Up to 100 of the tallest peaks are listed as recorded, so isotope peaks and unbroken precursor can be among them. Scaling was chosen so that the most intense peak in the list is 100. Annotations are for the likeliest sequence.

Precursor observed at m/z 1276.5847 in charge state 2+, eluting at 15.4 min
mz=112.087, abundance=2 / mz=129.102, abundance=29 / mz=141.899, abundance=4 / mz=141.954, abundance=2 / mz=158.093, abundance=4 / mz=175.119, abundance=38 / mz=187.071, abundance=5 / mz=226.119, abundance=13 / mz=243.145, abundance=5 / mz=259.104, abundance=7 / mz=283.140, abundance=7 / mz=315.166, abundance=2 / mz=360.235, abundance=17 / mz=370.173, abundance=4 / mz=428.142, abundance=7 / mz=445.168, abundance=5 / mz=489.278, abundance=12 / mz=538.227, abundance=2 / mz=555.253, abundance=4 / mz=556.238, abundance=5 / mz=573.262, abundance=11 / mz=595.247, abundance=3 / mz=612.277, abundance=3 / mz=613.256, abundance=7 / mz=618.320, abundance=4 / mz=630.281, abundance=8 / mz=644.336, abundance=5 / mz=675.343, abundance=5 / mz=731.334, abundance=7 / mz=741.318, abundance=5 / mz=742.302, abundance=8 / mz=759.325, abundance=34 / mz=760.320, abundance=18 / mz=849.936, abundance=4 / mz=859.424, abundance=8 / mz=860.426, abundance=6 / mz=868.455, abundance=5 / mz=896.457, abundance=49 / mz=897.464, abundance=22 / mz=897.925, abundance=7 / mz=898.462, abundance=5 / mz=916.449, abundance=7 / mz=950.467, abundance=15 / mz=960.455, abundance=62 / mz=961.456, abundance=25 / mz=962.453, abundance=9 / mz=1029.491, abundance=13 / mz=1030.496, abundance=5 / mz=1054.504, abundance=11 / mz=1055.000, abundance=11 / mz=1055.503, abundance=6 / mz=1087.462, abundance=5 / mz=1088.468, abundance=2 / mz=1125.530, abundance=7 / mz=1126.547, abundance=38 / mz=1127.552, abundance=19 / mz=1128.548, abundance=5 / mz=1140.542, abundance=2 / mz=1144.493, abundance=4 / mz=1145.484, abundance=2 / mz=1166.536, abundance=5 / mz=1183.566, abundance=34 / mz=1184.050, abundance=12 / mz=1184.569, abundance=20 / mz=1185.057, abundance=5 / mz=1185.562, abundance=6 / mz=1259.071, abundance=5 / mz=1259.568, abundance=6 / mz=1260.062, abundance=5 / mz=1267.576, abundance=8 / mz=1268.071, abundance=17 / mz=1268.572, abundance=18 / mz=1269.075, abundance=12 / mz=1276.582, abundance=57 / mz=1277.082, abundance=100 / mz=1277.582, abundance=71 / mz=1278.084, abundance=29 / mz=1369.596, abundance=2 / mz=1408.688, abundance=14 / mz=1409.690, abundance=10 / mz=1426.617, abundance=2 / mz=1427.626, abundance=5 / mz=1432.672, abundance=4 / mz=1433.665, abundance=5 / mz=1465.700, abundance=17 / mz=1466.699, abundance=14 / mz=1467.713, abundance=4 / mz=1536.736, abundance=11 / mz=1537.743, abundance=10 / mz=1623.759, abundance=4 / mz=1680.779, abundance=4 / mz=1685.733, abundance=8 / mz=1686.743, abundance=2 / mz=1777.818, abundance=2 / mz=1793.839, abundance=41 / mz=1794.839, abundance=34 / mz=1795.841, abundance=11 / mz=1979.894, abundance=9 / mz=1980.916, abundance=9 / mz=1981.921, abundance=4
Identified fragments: 112.087 imm R-NH3 | 158.093 y1-NH3+ | 175.119 y1+ | 187.071 b2+ | 226.119 int. PQ | 243.145 int. NK | 259.104 int. SGN | 283.140 int. GPQ | 315.166 int. KGE | 360.235 y3+ | 428.142 b5-NH3+ | 445.168 b5+ | 489.278 y4+ | 555.253 b6-H2O+ | 556.238 b6-NH3+ | 573.262 b6+ | 612.277 b7-H2O+ | 613.256 b7-NH3+ | 618.320 y5+ | 630.281 b7+ | 675.343 y6+ | 731.334 a8+ | 741.318 b8-H2O+ | 742.302 b8-NH3+ | 759.325 b8+ | 859.424 y8+ | 860.426 y8+ 13C | 916.449 y9+ | 1029.491 y10+ | 1030.496 y10+ 13C | 1054.504 y22++ | 1055.000 y22++ 13C | 1055.503 y22++ 13C2 | 1087.462 b12+ | 1088.468 b12+ 13C | 1126.547 y11+ | 1127.552 y11+ 13C | 1128.548 y11+ 13C2 | 1144.493 b13+ | 1166.536 y12-NH3+ | 1183.566 y12+ | 1184.569 y12+ 13C | 1267.576 precursor-H2O++ | 1268.071 precursor-NH3++ | 1268.572 precursor-NH3++ 13C | 1269.075 precursor-NH3++ 13C2 | 1276.582 precursor++ | 1277.082 precursor++ 13C | 1277.582 precursor++ 13C2 | 1278.084 precursor++ 13C3 | 1369.596 b15+ | 1408.688 y14+ | 1409.690 y14+ 13C | 1426.617 b16+ | 1465.700 y15+ | 1466.699 y15+ 13C | 1467.713 y15+ 13C2 | 1536.736 y16+ | 1537.743 y16+ 13C | 1623.759 y17+ | 1680.779 y18+ | 1793.839 y19+ | 1794.839 y19+ 13C | 1795.841 y19+ 13C2 | 1979.894 y21+
Sequence: GESGNKGEP[Oxidation]GSAGPQGPP[Oxidation]GPSGEEGKR (probable)
Formula: C102H162N34O43
Precursor error: +0.5 ppm
Matched intensity: 72%
Bond coverage: 20 of 26
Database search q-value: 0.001
Protein: Collagen alpha-2(I) chain (COL1A2, P08123)
Location: 355-381
Measured neutral mass: 2551.155 Da

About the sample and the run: In terms of species, the sample is from Homo sapiens. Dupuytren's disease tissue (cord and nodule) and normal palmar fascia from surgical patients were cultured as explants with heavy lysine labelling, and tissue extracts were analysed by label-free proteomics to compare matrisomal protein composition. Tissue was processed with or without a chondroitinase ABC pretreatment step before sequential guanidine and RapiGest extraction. Experimental condition: material: normal palmar fascia explant tissue; clinical group: normal (carpal tunnel surgery control). Protein digestion was performed with trypsin. Spectra were acquired on Q Exactive.